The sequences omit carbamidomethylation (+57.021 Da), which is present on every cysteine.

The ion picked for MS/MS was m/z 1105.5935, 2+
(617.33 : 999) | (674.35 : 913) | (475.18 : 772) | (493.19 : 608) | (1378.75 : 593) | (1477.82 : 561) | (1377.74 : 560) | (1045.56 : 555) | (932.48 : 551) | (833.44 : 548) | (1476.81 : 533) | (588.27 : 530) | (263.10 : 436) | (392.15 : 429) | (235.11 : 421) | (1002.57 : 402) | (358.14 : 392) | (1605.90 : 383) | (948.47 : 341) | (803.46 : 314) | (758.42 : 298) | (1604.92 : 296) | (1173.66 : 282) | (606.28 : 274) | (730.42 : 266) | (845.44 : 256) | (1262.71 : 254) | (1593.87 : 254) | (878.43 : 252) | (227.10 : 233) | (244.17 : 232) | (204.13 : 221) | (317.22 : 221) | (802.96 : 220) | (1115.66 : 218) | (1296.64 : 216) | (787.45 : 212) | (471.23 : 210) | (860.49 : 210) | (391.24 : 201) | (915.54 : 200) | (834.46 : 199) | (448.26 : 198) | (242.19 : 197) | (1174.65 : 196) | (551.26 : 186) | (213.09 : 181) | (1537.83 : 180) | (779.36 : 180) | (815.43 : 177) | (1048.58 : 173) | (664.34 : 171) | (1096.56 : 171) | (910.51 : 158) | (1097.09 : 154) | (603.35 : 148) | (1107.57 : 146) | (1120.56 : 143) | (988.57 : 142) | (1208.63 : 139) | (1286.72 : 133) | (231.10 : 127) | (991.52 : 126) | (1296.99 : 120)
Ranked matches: unknown

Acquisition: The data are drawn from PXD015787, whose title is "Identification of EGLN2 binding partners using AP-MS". Organism of origin: Homo sapiens. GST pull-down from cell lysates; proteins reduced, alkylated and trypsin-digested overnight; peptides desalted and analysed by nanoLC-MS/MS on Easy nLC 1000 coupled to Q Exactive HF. Digested with trypsin. The spectra were recorded with HCD fragmentation.